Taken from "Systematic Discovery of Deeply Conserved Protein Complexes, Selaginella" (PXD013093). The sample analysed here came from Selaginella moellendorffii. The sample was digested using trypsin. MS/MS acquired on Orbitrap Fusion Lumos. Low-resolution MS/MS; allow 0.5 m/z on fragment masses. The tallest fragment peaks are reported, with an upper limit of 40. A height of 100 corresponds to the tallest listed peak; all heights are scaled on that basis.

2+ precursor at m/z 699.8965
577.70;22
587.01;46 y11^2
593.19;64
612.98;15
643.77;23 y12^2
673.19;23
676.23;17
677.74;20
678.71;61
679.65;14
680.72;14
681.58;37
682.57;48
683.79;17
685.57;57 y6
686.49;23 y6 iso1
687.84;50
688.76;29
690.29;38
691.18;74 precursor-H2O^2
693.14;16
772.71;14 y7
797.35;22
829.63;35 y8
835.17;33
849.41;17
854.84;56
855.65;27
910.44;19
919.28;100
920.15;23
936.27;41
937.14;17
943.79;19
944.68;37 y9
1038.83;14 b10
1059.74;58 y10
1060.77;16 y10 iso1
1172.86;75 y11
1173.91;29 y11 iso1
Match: ILLDDGSPNLLTK, probability 0.99
Elemental formula: C62H107N15O21
Explained intensity: 37%
Bonds covered: 8 of 12
Observed mass: 1397.778 Da